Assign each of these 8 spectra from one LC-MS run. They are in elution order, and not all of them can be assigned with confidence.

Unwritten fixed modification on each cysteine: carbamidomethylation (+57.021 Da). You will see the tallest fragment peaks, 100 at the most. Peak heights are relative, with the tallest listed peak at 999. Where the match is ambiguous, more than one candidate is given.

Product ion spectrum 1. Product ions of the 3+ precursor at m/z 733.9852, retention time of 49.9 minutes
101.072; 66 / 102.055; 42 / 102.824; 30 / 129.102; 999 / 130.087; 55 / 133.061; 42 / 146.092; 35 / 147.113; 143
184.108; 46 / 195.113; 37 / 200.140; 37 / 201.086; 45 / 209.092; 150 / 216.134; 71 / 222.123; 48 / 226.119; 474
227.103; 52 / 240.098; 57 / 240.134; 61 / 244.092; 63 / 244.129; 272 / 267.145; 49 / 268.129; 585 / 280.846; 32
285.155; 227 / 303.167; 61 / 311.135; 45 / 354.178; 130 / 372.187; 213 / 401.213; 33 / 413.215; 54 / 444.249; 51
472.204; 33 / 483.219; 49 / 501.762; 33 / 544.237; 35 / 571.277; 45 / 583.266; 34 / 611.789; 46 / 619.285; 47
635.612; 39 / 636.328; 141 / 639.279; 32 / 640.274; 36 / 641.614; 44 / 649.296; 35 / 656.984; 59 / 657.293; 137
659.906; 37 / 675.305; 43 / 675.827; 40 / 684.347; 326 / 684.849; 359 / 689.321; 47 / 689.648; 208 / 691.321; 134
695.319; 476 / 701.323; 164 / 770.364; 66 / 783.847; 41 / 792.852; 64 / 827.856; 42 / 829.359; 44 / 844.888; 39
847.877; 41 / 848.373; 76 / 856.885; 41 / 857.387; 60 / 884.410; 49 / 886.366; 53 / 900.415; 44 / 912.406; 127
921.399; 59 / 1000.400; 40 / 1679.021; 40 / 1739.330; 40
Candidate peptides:
  DKQQAEENEKNLEDQSS(ph)K, probability 55%
  DKQQAEENEKNLEDQS(ph)SK, probability 45%
Protein match: Raftlin (RFTN1, Q14699)
Measured neutral mass: 2198.934 Da
Marked peaks, taking the likeliest candidate:
* 101.072 = Imm-Q
* 102.055 = Imm-E
* 129.102 = y(1)-H2O
* 130.087 = y(1)-NH3
* 147.113 = y(1)
* 216.134 = a(2)
* 226.119 = b(2)-H2O
* 227.103 = b(2)-NH3
* 244.129 = b(2)
* 303.167 = y(3)-H3PO4
* 354.178 = b(3)-H2O
* 372.187 = b(3)
* 472.204 = b(8)++
* 483.219 = b(4)-NH3
* 571.277 = b(5)
* 649.296 = b(11)-NH3++
* 675.305 = y(6)-H3PO4
* 701.323 = precursor-H3PO4+++
* 770.364 = b(13)-NH3++
* 827.856 = b(14)-NH3++
* 829.359 = b(7)
* 886.366 = y(7)
* 900.415 = b(15)++
* 1000.400 = y(8)

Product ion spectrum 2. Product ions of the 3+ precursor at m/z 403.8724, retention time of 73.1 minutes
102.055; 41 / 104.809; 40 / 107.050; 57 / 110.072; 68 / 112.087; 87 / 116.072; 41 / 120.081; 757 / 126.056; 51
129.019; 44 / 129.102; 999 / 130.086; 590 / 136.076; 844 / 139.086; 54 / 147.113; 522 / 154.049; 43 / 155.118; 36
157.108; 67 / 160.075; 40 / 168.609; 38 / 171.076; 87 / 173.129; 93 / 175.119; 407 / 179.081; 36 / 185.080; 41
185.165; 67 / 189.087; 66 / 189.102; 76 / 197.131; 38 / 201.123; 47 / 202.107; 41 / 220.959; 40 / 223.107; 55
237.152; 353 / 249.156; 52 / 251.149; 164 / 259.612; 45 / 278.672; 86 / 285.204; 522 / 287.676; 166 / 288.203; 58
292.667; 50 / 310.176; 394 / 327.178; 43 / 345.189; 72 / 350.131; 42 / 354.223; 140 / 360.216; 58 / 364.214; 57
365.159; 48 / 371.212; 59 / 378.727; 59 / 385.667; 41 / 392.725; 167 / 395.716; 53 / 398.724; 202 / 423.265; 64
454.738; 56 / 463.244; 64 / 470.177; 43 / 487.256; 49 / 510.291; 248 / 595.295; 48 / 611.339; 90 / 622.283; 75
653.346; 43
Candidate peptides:
  RKS(ph)FTSLYK, probability 98%
Protein match: Centrosomal protein of 170 kDa (CEP170, Q5SW79)
Measured neutral mass: 1208.595 Da
Marked peaks:
* 112.087 = Imm-R-NH3
* 120.081 = Imm-F
* 129.102 = y(1)-H2O
* 130.086 = y(1)-NH3
* 136.076 = Imm-Y
* 147.113 = y(1)
* 171.076 = internal-TS-H2O
* 173.129 = internal-SL-CO
* 189.087 = internal-TS
* 201.123 = internal-SL
* 251.149 = b(4)-H3PO4++
* 285.204 = b(2)
* 310.176 = y(2)
* 345.189 = b(6)-H3PO4++
* 354.223 = b(3)-H3PO4
* 371.212 = precursor-H3PO4+++
* 385.667 = b(6)-NH3++
* 423.265 = y(3)
* 510.291 = y(4)
* 611.339 = y(5)

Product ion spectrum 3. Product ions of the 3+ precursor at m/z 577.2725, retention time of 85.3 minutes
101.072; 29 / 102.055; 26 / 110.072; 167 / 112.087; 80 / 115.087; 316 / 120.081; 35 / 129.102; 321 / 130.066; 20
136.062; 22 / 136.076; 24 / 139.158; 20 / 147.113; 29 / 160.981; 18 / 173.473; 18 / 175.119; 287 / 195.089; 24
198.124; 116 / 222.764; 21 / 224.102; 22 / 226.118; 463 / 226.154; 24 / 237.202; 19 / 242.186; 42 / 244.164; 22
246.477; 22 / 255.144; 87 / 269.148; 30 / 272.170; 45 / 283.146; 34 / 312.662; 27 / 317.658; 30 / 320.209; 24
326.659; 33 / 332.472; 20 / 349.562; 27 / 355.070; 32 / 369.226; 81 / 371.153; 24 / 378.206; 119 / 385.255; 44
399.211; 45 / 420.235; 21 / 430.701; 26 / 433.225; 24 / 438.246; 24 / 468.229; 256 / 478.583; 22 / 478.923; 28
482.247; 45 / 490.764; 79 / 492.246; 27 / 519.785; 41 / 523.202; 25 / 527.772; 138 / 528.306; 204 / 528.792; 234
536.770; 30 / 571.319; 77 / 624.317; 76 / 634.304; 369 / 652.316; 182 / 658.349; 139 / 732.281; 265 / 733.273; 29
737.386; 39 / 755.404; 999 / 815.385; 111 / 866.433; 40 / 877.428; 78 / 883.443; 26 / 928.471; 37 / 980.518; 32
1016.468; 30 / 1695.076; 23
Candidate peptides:
  NRAGS(ph)PSPQPSGELPR, probability 98%
Protein match: Rho GTPase-activating protein 45 (ARHGAP45, Q92619)
Measured neutral mass: 1728.796 Da
Marked peaks:
* 101.072 = Imm-Q
* 102.055 = Imm-E
* 112.087 = Imm-R-NH3
* 175.119 = y(1)
* 198.124 = internal-PQ-CO
* 226.118 = internal-PQ
* 255.144 = y(2)-NH3
* 272.170 = y(2)
* 283.146 = b(6)-H3PO4++
* 326.659 = b(7)-H3PO4++
* 378.206 = y(7)++
* 385.255 = y(3)
* 399.211 = b(4)
* 433.225 = y(8)-H2O++
* 468.229 = b(5)-H3PO4
* 482.247 = y(9)-NH3++
* 490.764 = y(9)++
* 571.319 = y(5)
* 652.316 = b(7)-H3PO4
* 658.349 = y(6)
* 732.281 = b(7)-H2O
* 733.273 = b(7)-NH3
* 737.386 = y(7)-H2O
* 755.404 = y(7)
* 866.433 = y(8)-NH3
* 877.428 = b(9)-H3PO4
* 980.518 = y(9)

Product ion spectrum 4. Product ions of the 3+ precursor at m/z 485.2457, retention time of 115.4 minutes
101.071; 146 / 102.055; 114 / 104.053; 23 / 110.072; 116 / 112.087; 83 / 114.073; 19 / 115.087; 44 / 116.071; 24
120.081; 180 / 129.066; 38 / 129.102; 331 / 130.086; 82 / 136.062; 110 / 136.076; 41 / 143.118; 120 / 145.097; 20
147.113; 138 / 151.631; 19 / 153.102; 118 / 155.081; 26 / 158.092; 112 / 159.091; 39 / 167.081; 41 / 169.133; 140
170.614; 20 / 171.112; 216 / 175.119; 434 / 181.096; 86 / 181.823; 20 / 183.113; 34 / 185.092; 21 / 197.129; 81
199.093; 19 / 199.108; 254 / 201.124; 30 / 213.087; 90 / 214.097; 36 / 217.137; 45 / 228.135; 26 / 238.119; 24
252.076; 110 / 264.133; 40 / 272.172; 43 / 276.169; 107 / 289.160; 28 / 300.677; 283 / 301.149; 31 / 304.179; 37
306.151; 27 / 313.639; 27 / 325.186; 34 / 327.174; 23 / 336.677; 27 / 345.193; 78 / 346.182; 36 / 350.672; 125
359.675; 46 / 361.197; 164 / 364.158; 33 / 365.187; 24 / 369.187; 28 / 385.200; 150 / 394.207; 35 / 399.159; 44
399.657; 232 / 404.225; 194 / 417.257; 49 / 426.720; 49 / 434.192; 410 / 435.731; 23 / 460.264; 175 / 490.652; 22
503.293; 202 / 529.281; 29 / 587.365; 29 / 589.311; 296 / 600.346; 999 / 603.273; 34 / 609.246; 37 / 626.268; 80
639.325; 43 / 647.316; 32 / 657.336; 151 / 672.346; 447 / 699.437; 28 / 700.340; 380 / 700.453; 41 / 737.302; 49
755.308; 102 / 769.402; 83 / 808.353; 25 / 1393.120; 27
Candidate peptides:
  KFS(ph)PSQVPVQTR, probability 90%
  KFSPS(ph)QVPVQTR, probability 10%
Protein match: Calmodulin-regulated spectrin-associated protein 3 (CAMSAP3, Q9P1Y5)
Measured neutral mass: 1452.715 Da
Marked peaks, taking the likeliest candidate:
* 101.071 = Imm-Q
* 112.087 = Imm-R-NH3
* 120.081 = Imm-F
* 158.092 = y(1)-NH3
* 175.119 = y(1)
* 276.169 = b(2)
* 300.677 = y(5)++
* 325.186 = internal-QVP
* 345.193 = b(3)-H3PO4
* 404.225 = y(3)
* 503.293 = y(4)
* 529.281 = b(5)-H3PO4
* 600.346 = y(5)
* 609.246 = b(5)-H2O
* 657.336 = b(6)-H3PO4
* 737.302 = b(6)-H2O
* 755.308 = b(6)

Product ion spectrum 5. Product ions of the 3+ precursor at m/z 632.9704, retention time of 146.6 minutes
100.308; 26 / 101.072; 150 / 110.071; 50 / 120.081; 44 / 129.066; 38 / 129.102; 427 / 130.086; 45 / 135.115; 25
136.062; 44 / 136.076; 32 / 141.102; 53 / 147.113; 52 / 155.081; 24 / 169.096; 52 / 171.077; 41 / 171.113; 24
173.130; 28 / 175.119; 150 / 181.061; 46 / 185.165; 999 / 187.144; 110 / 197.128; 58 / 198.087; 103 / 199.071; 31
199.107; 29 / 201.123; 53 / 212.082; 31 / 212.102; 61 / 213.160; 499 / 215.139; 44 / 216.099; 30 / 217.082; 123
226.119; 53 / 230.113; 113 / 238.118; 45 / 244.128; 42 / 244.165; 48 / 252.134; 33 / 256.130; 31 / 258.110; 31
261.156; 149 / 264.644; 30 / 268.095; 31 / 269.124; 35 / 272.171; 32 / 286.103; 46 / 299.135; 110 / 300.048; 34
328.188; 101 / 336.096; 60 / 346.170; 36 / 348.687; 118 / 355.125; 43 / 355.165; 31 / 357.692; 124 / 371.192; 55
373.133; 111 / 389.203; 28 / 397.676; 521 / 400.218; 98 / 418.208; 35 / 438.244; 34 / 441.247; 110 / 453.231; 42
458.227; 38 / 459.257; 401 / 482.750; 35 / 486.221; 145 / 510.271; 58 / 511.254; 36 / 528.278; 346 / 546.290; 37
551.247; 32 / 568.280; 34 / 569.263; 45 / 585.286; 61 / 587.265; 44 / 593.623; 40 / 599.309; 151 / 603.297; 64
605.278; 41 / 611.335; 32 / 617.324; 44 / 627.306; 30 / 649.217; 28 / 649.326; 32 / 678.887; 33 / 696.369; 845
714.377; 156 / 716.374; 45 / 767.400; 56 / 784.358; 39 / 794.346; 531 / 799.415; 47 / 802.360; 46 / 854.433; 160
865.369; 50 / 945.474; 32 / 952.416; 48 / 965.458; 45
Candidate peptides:
  VLDTSSLTQSAPAS(ph)PTNK, probability 99%
Protein match: Regulatory-associated protein of mTOR (RPTOR, Q8N122)
Measured neutral mass: 1895.889 Da
Marked peaks:
* 101.072 = Imm-Q
* 129.102 = y(1)-H2O
* 130.086 = y(1)-NH3
* 141.102 = internal-AP-CO
* 147.113 = y(1)
* 169.096 = internal-AP
* 171.113 = internal-PT-CO
* 173.130 = internal-SL-CO
* 185.165 = a(2)
* 187.144 = internal-LT-CO
* 197.128 = internal-LT-H2O
* 198.087 = internal-QS-H2O
* 199.071 = internal-DT-H2O
* 199.107 = internal-PT
* 201.123 = internal-SL
* 212.102 = internal-TQ-H2O
* 213.160 = b(2)
* 215.139 = internal-LT
* 216.099 = internal-QS
* 217.082 = internal-DT
* 230.113 = internal-TQ
* 238.118 = internal-SAP-H2O
* 244.128 = y(2)-NH3
* 256.130 = internal-SAP
* 261.156 = y(2)
* 264.644 = y(5)-H3PO4++
* 328.188 = b(3)
* 336.096 = internal-PAS(ph)
* 348.687 = y(7)-H3PO4++
* 389.203 = internal-TSSL
* 397.676 = y(7)++
* 441.247 = y(4)-H2O
* 459.257 = y(4)
* 528.278 = y(5)-H3PO4
* 585.286 = b(6)-H2O
* 599.309 = y(6)-H3PO4
* 603.297 = b(6)
* 696.369 = y(7)-H3PO4
* 716.374 = b(7)
* 767.400 = y(8)-H3PO4
* 794.346 = y(7)
* 799.415 = b(8)-H2O
* 854.433 = y(9)-H3PO4
* 952.416 = y(9)

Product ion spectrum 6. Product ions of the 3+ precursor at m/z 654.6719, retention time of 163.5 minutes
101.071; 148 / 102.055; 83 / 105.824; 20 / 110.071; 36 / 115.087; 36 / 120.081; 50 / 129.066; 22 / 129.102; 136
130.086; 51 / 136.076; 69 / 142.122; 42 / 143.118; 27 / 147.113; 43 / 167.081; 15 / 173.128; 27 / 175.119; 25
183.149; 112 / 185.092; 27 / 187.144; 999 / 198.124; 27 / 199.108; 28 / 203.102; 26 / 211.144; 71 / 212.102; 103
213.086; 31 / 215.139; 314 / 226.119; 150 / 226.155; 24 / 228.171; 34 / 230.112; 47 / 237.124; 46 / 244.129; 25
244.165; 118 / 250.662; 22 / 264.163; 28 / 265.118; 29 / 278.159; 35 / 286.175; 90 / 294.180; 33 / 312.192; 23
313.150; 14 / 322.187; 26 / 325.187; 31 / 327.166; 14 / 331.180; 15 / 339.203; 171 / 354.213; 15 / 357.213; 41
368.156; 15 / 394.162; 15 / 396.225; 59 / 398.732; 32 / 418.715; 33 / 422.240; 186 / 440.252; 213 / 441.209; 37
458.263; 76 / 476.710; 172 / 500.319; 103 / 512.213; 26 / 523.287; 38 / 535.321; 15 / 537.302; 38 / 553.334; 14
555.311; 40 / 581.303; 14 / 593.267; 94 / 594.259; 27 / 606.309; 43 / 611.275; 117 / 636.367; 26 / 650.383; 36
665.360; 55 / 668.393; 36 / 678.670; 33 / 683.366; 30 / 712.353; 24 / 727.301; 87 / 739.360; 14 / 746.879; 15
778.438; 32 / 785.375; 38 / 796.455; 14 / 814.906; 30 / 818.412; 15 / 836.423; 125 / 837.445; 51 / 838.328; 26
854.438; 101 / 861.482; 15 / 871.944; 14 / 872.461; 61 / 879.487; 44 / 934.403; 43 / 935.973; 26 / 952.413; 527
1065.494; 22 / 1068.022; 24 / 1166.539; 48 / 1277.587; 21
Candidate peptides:
  TIAATPIQTLPQSQST(ph)PK, probability 50%
  TIAATPIQTLPQSQS(ph)TPK, probability 50%
Protein match: POU domain, class 2, transcription factor 1 (POU2F1, P14859)
Measured neutral mass: 1960.994 Da
Marked peaks, taking the likeliest candidate:
* 101.071 = Imm-Q
* 129.102 = y(1)-H2O
* 130.086 = y(1)-NH3
* 147.113 = y(1)
* 183.149 = internal-PI-CO
* 187.144 = a(2)
* 198.124 = internal-PQ-CO
* 199.108 = internal-TP
* 211.144 = internal-PI
* 212.102 = internal-QT-H2O
* 215.139 = b(2)
* 226.119 = internal-PQ
* 226.155 = y(2)-H2O
* 230.112 = internal-QT
* 244.129 = internal-AAT
* 244.165 = y(2)
* 286.175 = b(3)
* 294.180 = internal-TPI-H2O
* 312.192 = internal-TPI
* 313.150 = internal-PQS
* 339.203 = b(4)-H2O
* 357.213 = b(4)
* 440.252 = b(5)-H2O
* 441.209 = internal-PQSQ
* 458.263 = b(5)
* 476.710 = y(8)++
* 512.213 = y(4)
* 537.302 = b(6)-H2O
* 553.334 = internal-PIQTL
* 555.311 = b(6)
* 650.383 = b(7)-H2O
* 668.393 = b(7)
* 727.301 = y(6)
* 778.438 = b(8)-H2O
* 796.455 = b(8)
* 838.328 = y(7)-NH3
* 854.438 = y(8)-H3PO4
* 879.487 = b(9)-H2O
* 934.403 = y(8)-H2O
* 952.413 = y(8)
* 1065.494 = y(9)
* 1166.539 = y(10)

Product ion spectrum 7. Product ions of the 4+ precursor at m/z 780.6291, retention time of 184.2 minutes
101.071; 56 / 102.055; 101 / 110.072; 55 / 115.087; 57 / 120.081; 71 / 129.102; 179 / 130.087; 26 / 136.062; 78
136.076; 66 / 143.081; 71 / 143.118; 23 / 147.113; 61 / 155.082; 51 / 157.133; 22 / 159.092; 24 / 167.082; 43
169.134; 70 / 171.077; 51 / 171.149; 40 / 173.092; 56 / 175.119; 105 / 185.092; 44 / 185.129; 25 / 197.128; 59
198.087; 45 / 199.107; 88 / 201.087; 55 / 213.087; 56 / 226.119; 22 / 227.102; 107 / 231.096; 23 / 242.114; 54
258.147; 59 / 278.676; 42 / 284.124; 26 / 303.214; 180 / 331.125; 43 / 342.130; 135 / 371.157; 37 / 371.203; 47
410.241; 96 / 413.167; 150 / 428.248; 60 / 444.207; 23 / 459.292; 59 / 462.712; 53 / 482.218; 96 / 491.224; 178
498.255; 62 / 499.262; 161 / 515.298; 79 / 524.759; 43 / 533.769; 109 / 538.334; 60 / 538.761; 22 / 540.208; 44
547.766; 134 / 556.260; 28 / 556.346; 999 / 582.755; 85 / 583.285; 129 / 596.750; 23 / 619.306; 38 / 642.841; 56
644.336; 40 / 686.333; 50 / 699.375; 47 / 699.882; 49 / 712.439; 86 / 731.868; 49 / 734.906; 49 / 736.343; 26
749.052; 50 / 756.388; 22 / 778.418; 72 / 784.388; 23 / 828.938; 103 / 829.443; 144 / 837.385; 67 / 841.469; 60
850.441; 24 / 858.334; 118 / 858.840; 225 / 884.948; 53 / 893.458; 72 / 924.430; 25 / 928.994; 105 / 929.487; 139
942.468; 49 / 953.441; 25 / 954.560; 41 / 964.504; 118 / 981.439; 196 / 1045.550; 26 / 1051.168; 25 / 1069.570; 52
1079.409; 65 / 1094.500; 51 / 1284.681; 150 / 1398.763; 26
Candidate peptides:
  VDRQPS(ph)GDSGLAAETSAISQDLEGVPPSKK, probability 80%
  VDRQPSGDS(ph)GLAAETSAISQDLEGVPPSKK, probability 15%
Protein match: B-cell CLL/lymphoma 7 protein family member A (BCL7A, Q4VC05)
Measured neutral mass: 3118.487 Da
Marked peaks, taking the likeliest candidate:
* 101.071 = Imm-Q
* 102.055 = Imm-E
* 115.087 = internal-AA-CO
* 129.102 = y(1)-H2O
* 130.087 = y(1)-NH3
* 143.081 = internal-AA
* 147.113 = y(1)
* 157.133 = internal-LA-CO
* 167.082 = internal-PS-H2O
* 169.134 = internal-VP-CO
* 173.092 = internal-AE-CO
* 185.092 = internal-PS
* 185.129 = internal-LA
* 197.128 = internal-VP
* 201.087 = internal-AE
* 213.087 = internal-ET-H2O
* 226.119 = internal-QP
* 231.096 = internal-ET
* 258.147 = internal-SGL
* 278.676 = y(5)++
* 331.125 = internal-SQD
* 371.203 = b(3)
* 410.241 = internal-PPSK
* 444.207 = internal-ISQD
* 459.292 = y(4)
* 462.712 = b(9)-H3PO4++
* 491.224 = b(10)-H3PO4++
* 499.262 = b(4)
* 538.334 = y(5)-H2O
* 540.208 = b(10)++
* 547.766 = b(11)-H3PO4++
* 556.346 = y(5)
* 583.285 = b(12)-H3PO4++
* 596.750 = b(11)++
* 642.841 = y(12)++
* 699.375 = y(13)++
* 699.882 = y(13)++ isotope
* 712.439 = y(7)
* 734.906 = y(14)++
* 778.418 = y(15)++
* 828.938 = y(16)++
* 829.443 = y(16)++ isotope
* 837.385 = b(8)-H3PO4
* 841.469 = y(8)
* 884.948 = y(17)-NH3++
* 893.458 = y(17)++
* 924.430 = b(9)-H3PO4
* 928.994 = y(18)++
* 954.560 = y(9)
* 964.504 = y(19)++
* 981.439 = b(10)-H3PO4
* 1069.570 = y(10)
* 1079.409 = b(10)
* 1284.681 = y(12)

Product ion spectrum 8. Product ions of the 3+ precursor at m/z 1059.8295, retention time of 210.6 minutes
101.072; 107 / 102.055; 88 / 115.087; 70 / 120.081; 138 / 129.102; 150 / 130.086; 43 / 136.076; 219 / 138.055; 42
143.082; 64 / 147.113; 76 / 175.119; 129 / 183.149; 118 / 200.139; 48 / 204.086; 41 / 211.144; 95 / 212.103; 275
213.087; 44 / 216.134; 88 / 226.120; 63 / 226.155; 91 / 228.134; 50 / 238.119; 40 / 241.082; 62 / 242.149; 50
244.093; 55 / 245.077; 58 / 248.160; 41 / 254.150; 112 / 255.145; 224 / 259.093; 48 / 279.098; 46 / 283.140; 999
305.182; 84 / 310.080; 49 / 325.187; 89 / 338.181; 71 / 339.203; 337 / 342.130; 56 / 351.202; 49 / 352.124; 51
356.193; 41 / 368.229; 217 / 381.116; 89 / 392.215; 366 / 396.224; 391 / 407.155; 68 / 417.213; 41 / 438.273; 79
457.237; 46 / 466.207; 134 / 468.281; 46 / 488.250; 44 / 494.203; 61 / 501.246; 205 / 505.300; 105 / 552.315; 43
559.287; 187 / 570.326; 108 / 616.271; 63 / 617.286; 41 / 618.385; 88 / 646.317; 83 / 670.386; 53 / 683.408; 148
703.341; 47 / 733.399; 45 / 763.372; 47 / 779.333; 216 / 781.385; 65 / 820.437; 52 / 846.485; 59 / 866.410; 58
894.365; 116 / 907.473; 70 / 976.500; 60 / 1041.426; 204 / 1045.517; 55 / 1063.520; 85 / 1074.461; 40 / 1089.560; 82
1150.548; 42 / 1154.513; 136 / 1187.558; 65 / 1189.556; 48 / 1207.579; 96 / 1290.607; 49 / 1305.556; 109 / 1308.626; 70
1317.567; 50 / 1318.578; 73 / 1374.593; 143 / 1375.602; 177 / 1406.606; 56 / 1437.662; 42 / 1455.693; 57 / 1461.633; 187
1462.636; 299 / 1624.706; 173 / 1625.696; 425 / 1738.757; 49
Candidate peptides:
  SKSAT(ph)LLYDQPLQVFTGSSS(ph)SSDLISGTK, probability 30%
  SKS(ph)ATLLYDQPLQVFTGSSS(ph)SSDLISGTK, probability 25%
  S(ph)KSATLLYDQPLQVFTGSSS(ph)SSDLISGTK, probability 10%
  SKSAT(ph)LLYDQPLQVFTGSS(ph)SSSDLISGTK, probability 10%
Measured neutral mass: 3176.467 Da
Marked peaks, taking the likeliest candidate:
* 101.072 = Imm-Q
* 120.081 = Imm-F
* 129.102 = y(1)-H2O
* 130.086 = y(1)-NH3
* 136.076 = Imm-Y
* 143.082 = b(3)-H2O++
* 147.113 = y(1)
* 216.134 = b(2)
* 248.160 = y(2)
* 305.182 = y(3)
* 339.203 = internal-QPL
* 356.193 = b(4)-H2O
* 392.215 = y(4)
* 407.155 = internal-YDQ
* 438.273 = internal-PLQV
* 457.237 = b(5)-H3PO4
* 505.300 = y(5)
* 570.326 = b(6)-H3PO4
* 618.385 = y(6)
* 683.408 = b(7)-H3PO4
* 763.372 = b(13)++
* 781.385 = b(7)
* 820.437 = y(8)
* 907.473 = y(9)
* 976.500 = y(10)-H3PO4
* 1063.520 = y(11)-H3PO4
* 1074.461 = y(10)
* 1089.560 = b(10)-H3PO4
* 1150.548 = y(12)-H3PO4
* 1207.579 = y(13)-H3PO4
* 1305.556 = y(13)
* 1308.626 = y(14)-H3PO4
* 1406.606 = y(14)
* 1455.693 = y(15)-H3PO4

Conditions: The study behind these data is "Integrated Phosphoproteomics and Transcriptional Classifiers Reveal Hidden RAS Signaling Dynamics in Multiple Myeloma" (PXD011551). The sample originates from Homo sapiens. Experimental condition: health: multiple myeloma; strain: AMO-1; extract: phosphopeptide enrichment (Fe3+-IMAC). Digestion: trypsin. Which instrument and fragmentation? Q Exactive Plus and HCD.